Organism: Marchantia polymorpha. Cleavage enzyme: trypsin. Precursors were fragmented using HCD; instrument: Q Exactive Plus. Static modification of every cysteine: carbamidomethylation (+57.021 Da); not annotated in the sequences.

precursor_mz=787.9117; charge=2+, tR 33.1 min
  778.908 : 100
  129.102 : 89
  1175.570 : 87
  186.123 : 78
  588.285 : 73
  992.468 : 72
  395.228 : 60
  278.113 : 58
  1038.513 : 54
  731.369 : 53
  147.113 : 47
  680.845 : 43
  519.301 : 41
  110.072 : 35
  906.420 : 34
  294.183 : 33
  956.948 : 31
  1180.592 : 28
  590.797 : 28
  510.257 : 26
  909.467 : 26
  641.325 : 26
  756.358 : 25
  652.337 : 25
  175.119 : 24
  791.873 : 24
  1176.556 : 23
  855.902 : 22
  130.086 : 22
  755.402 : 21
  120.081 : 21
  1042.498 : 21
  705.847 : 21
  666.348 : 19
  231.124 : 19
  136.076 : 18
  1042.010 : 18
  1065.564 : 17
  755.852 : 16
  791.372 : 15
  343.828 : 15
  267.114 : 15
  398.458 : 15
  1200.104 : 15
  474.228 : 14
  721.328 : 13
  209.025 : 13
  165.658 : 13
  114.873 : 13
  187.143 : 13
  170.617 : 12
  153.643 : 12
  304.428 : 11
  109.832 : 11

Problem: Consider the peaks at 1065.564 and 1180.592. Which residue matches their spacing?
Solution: It works out to 115.028, which fits aspartate (D) (residue mass 115.027).

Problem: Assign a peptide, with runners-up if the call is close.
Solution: LTGKHETANIDTFK, probability 99%

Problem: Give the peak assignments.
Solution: immonium H at 110.072, immonium F at 120.081, y1-18 at 129.102, y1-17 at 130.086, y1 at 147.113, GK internal at 186.123, a2 at 187.143, y2 at 294.183, y3 at 395.228, y4 at 510.257, b5-18 at 519.301, y10^2 at 588.285, b11^2 at 590.797, b12^2 at 641.325, y11^2 at 652.337, b6 at 666.348, y12^2 at 680.845, b13-18^2 at 705.847, y13^2 at 731.369, parent-18^2 at 778.908, y8 at 909.467, y9 at 1038.513, b10 at 1065.564, y10 at 1175.570, b11 at 1180.592

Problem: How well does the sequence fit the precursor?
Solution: The expected m/z is 787.9123, making the error -0.7 ppm.

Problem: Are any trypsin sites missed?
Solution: 1 altogether: after K4.